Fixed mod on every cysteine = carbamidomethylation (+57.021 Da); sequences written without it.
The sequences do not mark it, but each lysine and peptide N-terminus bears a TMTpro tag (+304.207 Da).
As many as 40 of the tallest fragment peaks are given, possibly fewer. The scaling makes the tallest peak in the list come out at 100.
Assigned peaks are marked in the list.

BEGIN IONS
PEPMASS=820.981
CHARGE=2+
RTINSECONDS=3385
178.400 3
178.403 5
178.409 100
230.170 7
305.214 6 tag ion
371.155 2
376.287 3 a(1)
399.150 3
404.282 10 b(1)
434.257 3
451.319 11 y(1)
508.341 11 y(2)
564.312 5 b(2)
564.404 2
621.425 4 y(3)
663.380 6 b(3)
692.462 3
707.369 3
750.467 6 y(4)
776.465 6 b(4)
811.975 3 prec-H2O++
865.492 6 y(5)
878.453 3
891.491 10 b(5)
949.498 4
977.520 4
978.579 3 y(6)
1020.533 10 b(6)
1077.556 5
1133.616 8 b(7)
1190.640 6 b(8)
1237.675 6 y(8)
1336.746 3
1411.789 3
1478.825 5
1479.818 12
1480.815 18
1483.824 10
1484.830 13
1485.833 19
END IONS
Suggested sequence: VCVIDEIGK - very high, 99%
Modified residues: only the fixed ones; Formula: C60[13C]14H127N13[15N]4O21S; Share of listed intensity explained: 34%; Bond coverage: 8 of 8; Species: Homo sapiens; Order not shown by the fragments: none

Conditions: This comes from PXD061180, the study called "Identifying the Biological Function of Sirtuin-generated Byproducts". The sample comes from Homo sapiens. Conditions of this sample: strain: HCT116; material: cell lysate; extract: soluble fraction after 48-58 °C heat gradient; multiplexed treatments: water control, O-acetyl-ADP-ribose, ADP-ribose, nicotinamide, NAD, AMP (1 mM each). Digestion of the proteins employed trypsin. The instrument was Orbitrap Fusion Lumos, and the fragmentation method was HCD.